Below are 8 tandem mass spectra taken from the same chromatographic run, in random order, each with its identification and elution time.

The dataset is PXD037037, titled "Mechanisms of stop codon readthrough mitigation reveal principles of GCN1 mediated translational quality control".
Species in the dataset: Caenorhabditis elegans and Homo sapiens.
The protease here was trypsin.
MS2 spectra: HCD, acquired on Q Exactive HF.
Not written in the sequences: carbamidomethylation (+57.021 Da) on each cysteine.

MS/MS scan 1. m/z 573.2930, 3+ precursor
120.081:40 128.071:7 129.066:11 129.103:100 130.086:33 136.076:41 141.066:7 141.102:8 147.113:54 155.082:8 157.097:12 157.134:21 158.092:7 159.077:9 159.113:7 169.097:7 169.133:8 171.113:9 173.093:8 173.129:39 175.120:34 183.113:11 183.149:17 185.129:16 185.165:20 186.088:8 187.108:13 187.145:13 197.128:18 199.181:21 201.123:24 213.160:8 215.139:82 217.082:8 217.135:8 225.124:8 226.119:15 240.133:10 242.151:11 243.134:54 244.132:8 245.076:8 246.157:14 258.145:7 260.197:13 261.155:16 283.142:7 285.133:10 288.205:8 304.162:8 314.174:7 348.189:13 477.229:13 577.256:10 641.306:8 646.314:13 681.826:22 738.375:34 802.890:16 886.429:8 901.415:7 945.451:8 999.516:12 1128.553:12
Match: IELAISRDEVDESNK (confident)
Fragment matches:
120.081 40 ?
128.071 7 ?
129.066 11 ?
129.103 100 y1-H2O
130.086 33 y1-NH3
136.076 41 ?
141.066 7 ?
141.102 8 ?
147.113 54 y1
155.082 8 ?
157.097 12 ?
157.134 21 ?
158.092 7 ?
159.077 9 ?
159.113 7 ?
169.097 7 ?
169.133 8 ?
171.113 9 ?
173.093 8 ?
173.129 39 ?
175.120 34 ?
183.113 11 ?
183.149 17 ?
185.129 16 ?
185.165 20 ?
186.088 8 ?
187.108 13 ?
187.145 13 ?
197.128 18 ?
199.181 21 ?
201.123 24 ?
213.160 8 ?
215.139 82 a2
217.082 8 ?
217.135 8 ?
225.124 8 b2-H2O
226.119 15 ?
240.133 10 ?
242.151 11 ?
243.134 54 b2
244.132 8 y2-NH3
245.076 8 ?
246.157 14 ?
258.145 7 ?
260.197 13 ?
261.155 16 y2
283.142 7 ?
285.133 10 ?
288.205 8 ?
304.162 8 ?
314.174 7 int(ELA)
348.189 13 y3
477.229 13 y4
577.256 10 ?
641.306 8 ?
646.314 13 y11++
681.826 22 y12++
738.375 34 y13++
802.890 16 y14++
886.429 8 ?
901.415 7 ?
945.451 8 ?
999.516 12 ?
1128.553 12 ?
RT (min): 79.1

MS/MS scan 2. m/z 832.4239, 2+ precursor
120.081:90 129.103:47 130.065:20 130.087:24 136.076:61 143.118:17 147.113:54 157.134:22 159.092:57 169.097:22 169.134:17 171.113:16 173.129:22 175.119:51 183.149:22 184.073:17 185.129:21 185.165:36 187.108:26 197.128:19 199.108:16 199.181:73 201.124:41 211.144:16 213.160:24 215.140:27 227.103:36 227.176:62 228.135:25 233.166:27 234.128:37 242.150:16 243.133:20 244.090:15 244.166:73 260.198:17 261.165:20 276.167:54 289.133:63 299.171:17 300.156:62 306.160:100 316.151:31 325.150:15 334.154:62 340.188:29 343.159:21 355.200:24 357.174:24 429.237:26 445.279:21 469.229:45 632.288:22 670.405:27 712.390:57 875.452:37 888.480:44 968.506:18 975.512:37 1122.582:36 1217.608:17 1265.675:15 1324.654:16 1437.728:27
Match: WFIENVYPELEPK (confident)
Fragment matches:
120.081 90 immonium F
129.103 47 y1-H2O
130.065 20 ?
130.087 24 y1-NH3
136.076 61 immonium Y
143.118 17 ?
147.113 54 y1
157.134 22 ?
159.092 57 immonium W
169.097 22 ?
169.134 17 ?
171.113 16 ?
173.129 22 ?
175.119 51 ?
183.149 22 ?
184.073 17 ?
185.129 21 ?
185.165 36 ?
187.108 26 ?
197.128 19 ?
199.108 16 ?
199.181 73 ?
201.124 41 ?
211.144 16 ?
213.160 24 ?
215.140 27 ?
227.103 36 ?
227.176 62 ?
228.135 25 ?
233.166 27 ?
234.128 37 ?
242.150 16 ?
243.133 20 ?
244.090 15 ?
244.166 73 y2
260.198 17 ?
261.165 20 ?
276.167 54 ?
289.133 63 ?
299.171 17 ?
300.156 62 ?
306.160 100 a2
316.151 31 ?
325.150 15 int(ENV-H2O)
334.154 62 b2
340.188 29 int(PEL)
343.159 21 int(ENV)
355.200 24 y3-H2O
357.174 24 int(IEN)
429.237 26 ?
445.279 21 ?
469.229 45 int(PELE)
632.288 22 ?
670.405 27 ?
712.390 57 y6
875.452 37 y7
888.480 44 ?
968.506 18 ?
975.512 37 ?
1122.582 36 ?
1217.608 17 y10
1265.675 15 ?
1324.654 16 ?
1437.728 27 ?
RT (min): 142.0

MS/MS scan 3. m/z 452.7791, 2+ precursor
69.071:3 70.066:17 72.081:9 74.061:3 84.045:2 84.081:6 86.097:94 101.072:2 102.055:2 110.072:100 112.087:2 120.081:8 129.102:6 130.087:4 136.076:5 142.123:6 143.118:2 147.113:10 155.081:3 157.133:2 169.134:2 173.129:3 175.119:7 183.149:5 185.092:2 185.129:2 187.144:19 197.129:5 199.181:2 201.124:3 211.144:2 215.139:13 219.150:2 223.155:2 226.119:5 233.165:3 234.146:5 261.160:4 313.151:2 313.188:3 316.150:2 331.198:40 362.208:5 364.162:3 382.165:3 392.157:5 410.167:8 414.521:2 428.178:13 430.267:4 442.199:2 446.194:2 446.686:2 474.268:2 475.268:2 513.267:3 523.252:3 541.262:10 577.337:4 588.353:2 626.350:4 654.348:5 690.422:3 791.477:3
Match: ITIFVPSK (confident)
Fragment matches:
69.071 3 ?
70.066 17 immonium P
72.081 9 immonium V
74.061 3 immonium T
84.045 2 ?
84.081 6 immonium K-NH3
86.097 94 immonium L/I
101.072 2 ?
102.055 2 ?
110.072 100 ?
112.087 2 ?
120.081 8 immonium F
129.102 6 y1-H2O
130.087 4 y1-NH3
136.076 5 ?
142.123 6 ?
143.118 2 ?
147.113 10 y1
155.081 3 ?
157.133 2 ?
169.134 2 ?
173.129 3 ?
175.119 7 ?
183.149 5 ?
185.092 2 int(PS)
185.129 2 ?
187.144 19 a2
197.129 5 b2-H2O
199.181 2 ?
201.124 3 ?
211.144 2 ?
215.139 13 b2
219.150 2 ?
223.155 2 ?
226.119 5 ?
233.165 3 int(IF-CO)
234.146 5 y2
261.160 4 int(IF)
313.151 2 ?
313.188 3 y3-H2O
316.150 2 ?
331.198 40 y3
362.208 5 int(TIF)
364.162 3 ?
382.165 3 ?
392.157 5 ?
410.167 8 ?
414.521 2 ?
428.178 13 ?
430.267 4 y4
442.199 2 ?
446.194 2 ?
446.686 2 ?
474.268 2 ?
475.268 2 ?
513.267 3 ?
523.252 3 ?
541.262 10 ?
577.337 4 y5
588.353 2 ?
626.350 4 ?
654.348 5 ?
690.422 3 y6
791.477 3 y7
RT (min): 96.2

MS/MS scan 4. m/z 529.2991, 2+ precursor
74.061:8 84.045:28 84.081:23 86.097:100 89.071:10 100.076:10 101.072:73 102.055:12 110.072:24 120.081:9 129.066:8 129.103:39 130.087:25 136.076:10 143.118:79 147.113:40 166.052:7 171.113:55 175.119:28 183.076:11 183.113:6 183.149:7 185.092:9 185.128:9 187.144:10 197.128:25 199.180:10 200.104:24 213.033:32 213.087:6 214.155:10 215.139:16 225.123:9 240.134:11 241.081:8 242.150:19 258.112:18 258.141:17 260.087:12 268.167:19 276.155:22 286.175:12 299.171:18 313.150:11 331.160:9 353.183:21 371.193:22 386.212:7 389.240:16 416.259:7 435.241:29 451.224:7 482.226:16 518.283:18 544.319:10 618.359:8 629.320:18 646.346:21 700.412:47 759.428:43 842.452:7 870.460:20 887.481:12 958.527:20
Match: VAQLQEIEK (confident)
Fragment matches:
74.061 8 ?
84.045 28 immonium E-H2O
84.081 23 immonium K-NH3
86.097 100 immonium L/I
89.071 10 ?
100.076 10 ?
101.072 73 immonium Q
102.055 12 immonium E
110.072 24 ?
120.081 9 ?
129.066 8 ?
129.103 39 y1-H2O
130.087 25 y1-NH3
136.076 10 ?
143.118 79 a2
147.113 40 y1
166.052 7 ?
171.113 55 b2
175.119 28 ?
183.076 11 ?
183.113 6 ?
183.149 7 ?
185.092 9 ?
185.128 9 ?
187.144 10 ?
197.128 25 ?
199.180 10 ?
200.104 24 int(AQ)
213.033 32 ?
213.087 6 ?
214.155 10 int(QL-CO)
215.139 16 ?
225.123 9 ?
240.134 11 ?
241.081 8 ?
242.150 19 int(QL)
258.112 18 ?
258.141 17 y2-H2O
260.087 12 ?
268.167 19 ?
276.155 22 y2
286.175 12 ?
299.171 18 b3
313.150 11 ?
331.160 9 ?
353.183 21 int(LQE-H2O)
371.193 22 int(LQE)
386.212 7 ?
389.240 16 y3
416.259 7 ?
435.241 29 y7-H2O++
451.224 7 ?
482.226 16 ?
518.283 18 y4
544.319 10 ?
618.359 8 ?
629.320 18 y5-NH3
646.346 21 y5
700.412 47 ?
759.428 43 y6
842.452 7 ?
870.460 20 y7-NH3
887.481 12 y7
958.527 20 y8
Probable co-eluting peptide: SDGVGVQLQR/2 at m/z 529.78, with y1 175.119, b3 260.087, y3 416.259, y4 544.319, y6 700.412
RT (min): 54.1

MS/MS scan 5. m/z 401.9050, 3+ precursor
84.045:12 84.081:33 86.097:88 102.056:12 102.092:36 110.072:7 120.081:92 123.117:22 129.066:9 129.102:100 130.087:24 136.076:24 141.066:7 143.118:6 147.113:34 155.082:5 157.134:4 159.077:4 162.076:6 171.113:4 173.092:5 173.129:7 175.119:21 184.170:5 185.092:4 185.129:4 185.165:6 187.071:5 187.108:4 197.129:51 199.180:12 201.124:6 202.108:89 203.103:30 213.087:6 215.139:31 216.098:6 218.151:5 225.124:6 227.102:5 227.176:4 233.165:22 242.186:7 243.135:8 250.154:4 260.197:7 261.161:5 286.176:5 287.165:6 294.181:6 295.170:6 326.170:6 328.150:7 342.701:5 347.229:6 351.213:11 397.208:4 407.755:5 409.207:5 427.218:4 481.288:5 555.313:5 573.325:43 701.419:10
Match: ELFLKPETVK (confident)
Fragment matches:
84.045 12 immonium E-H2O
84.081 33 immonium K-NH3
86.097 88 immonium L/I
102.056 12 a1
102.092 36 ?
110.072 7 ?
120.081 92 immonium F
123.117 22 ?
129.066 9 ?
129.102 100 y1-H2O
130.087 24 y1-NH3
136.076 24 ?
141.066 7 ?
143.118 6 ?
147.113 34 y1
155.082 5 ?
157.134 4 ?
159.077 4 ?
162.076 6 ?
171.113 4 ?
173.092 5 ?
173.129 7 ?
175.119 21 ?
184.170 5 ?
185.092 4 ?
185.129 4 ?
185.165 6 ?
187.071 5 ?
187.108 4 ?
197.129 51 ?
199.180 12 ?
201.124 6 ?
202.108 89 ?
203.103 30 ?
213.087 6 ?
215.139 31 a2
216.098 6 ?
218.151 5 ?
225.124 6 b2-H2O
227.102 5 ?
227.176 4 ?
233.165 22 ?
242.186 7 ?
243.135 8 b2
250.154 4 ?
260.197 7 ?
261.161 5 ?
286.176 5 ?
287.165 6 y5++
294.181 6 ?
295.170 6 ?
326.170 6 ?
328.150 7 int(PET)
342.701 5 y6-NH3++
347.229 6 y3
351.213 11 y6++
397.208 4 ?
407.755 5 y7++
409.207 5 ?
427.218 4 int(PETV)
481.288 5 y8++
555.313 5 y5-H2O
573.325 43 y5
701.419 10 y6
RT (min): 78.0

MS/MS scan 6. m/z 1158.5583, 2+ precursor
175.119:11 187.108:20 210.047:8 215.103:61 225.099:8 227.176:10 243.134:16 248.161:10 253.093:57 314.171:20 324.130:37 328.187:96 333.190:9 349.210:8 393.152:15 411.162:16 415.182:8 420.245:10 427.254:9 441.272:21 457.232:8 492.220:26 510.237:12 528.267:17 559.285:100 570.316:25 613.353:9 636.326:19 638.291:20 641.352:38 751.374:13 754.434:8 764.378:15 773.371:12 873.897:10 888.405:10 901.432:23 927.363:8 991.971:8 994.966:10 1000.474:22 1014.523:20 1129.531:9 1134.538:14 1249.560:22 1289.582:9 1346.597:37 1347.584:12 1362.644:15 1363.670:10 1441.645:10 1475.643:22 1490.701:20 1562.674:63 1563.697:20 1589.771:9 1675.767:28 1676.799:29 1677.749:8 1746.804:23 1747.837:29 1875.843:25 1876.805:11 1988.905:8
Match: DVIIEALSEGCDLHQSEATTK (confident)
Fragment matches:
175.119 11 ?
187.108 20 a2
210.047 8 ?
215.103 61 b2
225.099 8 ?
227.176 10 int(II)
243.134 16 int(IE)
248.161 10 y2
253.093 57 ?
314.171 20 int(IEA)
324.130 37 ?
328.187 96 b3
333.190 9 ?
349.210 8 y3
393.152 15 ?
411.162 16 ?
415.182 8 ?
420.245 10 y4
427.254 9 int(IIEA)
441.272 21 b4
457.232 8 ?
492.220 26 ?
510.237 12 ?
528.267 17 ?
559.285 100 ?
570.316 25 b5
613.353 9 a6
636.326 19 y6
638.291 20 ?
641.352 38 b6
751.374 13 ?
754.434 8 b7
764.378 15 y7
773.371 12 ?
873.897 10 y16++
888.405 10 ?
901.432 23 y8
927.363 8 ?
991.971 8 ?
994.966 10 y18++
1000.474 22 ?
1014.523 20 y9
1129.531 9 ?
1134.538 14 ?
1249.560 22 ?
1289.582 9 y11
1346.597 37 y12
1347.584 12 ?
1362.644 15 ?
1363.670 10 ?
1441.645 10 ?
1475.643 22 y13
1490.701 20 ?
1562.674 63 y14
1563.697 20 ?
1589.771 9 ?
1675.767 28 y15
1676.799 29 ?
1677.749 8 ?
1746.804 23 y16
1747.837 29 ?
1875.843 25 y17
1876.805 11 ?
1988.905 8 ?
RT (min): 122.9

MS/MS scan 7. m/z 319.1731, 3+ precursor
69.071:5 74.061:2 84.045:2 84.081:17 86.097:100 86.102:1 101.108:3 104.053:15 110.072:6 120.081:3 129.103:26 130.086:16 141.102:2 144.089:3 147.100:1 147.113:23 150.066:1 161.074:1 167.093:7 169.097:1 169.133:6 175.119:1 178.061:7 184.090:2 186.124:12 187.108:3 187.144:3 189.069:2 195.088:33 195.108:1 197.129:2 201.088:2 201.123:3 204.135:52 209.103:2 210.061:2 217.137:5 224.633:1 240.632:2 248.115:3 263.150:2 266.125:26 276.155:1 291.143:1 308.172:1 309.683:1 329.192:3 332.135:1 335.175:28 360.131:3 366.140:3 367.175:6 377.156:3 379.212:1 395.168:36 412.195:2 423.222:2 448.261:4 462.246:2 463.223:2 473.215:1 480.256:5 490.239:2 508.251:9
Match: GHAEILMGK (confident)
Fragment matches:
69.071 5 ?
74.061 2 y1++
84.045 2 immonium E-H2O
84.081 17 immonium K-NH3
86.097 100 immonium L/I
86.102 1 ?
101.108 3 immonium K
104.053 15 immonium M
110.072 6 immonium H
120.081 3 ?
129.103 26 y1-H2O
130.086 16 y1-NH3
141.102 2 ?
144.089 3 ?
147.100 1 ?
147.113 23 y1
150.066 1 ?
161.074 1 int(MG-CO)
167.093 7 a2
169.097 1 ?
169.133 6 ?
175.119 1 ?
178.061 7 ?
184.090 2 ?
186.124 12 y2-H2O
187.108 3 y2-NH3
187.144 3 ?
189.069 2 int(MG)
195.088 33 b2
195.108 1 ?
197.129 2 ?
201.088 2 int(AE)
201.123 3 ?
204.135 52 y2
209.103 2 int(HA)
210.061 2 ?
217.137 5 ?
224.633 1 y4++
240.632 2 ?
248.115 3 b3-H2O
263.150 2 ?
266.125 26 b3
276.155 1 ?
291.143 1 ?
308.172 1 ?
309.683 1 ?
329.192 3 ?
332.135 1 ?
335.175 28 y3
360.131 3 ?
366.140 3 ?
367.175 6 a4
377.156 3 b4-H2O
379.212 1 ?
395.168 36 b4
412.195 2 ?
423.222 2 ?
448.261 4 y4
462.246 2 ?
463.223 2 ?
473.215 1 ?
480.256 5 a5
490.239 2 b5-H2O
508.251 9 b5
RT (min): 35.6

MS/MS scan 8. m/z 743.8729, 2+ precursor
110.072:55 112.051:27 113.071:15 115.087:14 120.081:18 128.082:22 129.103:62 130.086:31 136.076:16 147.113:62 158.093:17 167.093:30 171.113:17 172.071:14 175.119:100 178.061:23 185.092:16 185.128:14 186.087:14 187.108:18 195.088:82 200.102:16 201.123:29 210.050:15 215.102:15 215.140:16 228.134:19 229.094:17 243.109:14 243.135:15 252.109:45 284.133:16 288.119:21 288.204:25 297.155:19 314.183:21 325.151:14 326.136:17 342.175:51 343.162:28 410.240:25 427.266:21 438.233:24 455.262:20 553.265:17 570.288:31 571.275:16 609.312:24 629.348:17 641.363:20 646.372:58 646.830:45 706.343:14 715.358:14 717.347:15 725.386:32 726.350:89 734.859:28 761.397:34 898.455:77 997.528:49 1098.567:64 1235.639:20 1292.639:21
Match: GHGHTVHDMINLR (confident)
Fragment matches:
110.072 55 immonium H
112.051 27 ?
113.071 15 ?
115.087 14 ?
120.081 18 ?
128.082 22 ?
129.103 62 ?
130.086 31 ?
136.076 16 ?
147.113 62 ?
158.093 17 y1-NH3
167.093 30 a2
171.113 17 ?
172.071 14 ?
175.119 100 y1
178.061 23 ?
185.092 16 ?
185.128 14 ?
186.087 14 ?
187.108 18 ?
195.088 82 b2
200.102 16 ?
201.123 29 int(TV)
210.050 15 ?
215.102 15 ?
215.140 16 ?
228.134 19 int(IN)
229.094 17 ?
243.109 14 ?
243.135 15 ?
252.109 45 b3
284.133 16 ?
288.119 21 ?
288.204 25 y2
297.155 19 ?
314.183 21 ?
325.151 14 ?
326.136 17 ?
342.175 51 ?
343.162 28 ?
410.240 25 ?
427.266 21 ?
438.233 24 ?
455.262 20 ?
553.265 17 ?
570.288 31 ?
571.275 16 b6-H2O
609.312 24 y10-H2O++
629.348 17 y5-NH3
641.363 20 ?
646.372 58 y5
646.830 45 y11++
706.343 14 ?
715.358 14 y12++
717.347 15 ?
725.386 32 ?
726.350 89 b7
734.859 28 p-H2O++
761.397 34 y6
898.455 77 y7
997.528 49 y8
1098.567 64 y9
1235.639 20 y10
1292.639 21 y11
RT (min): 44.7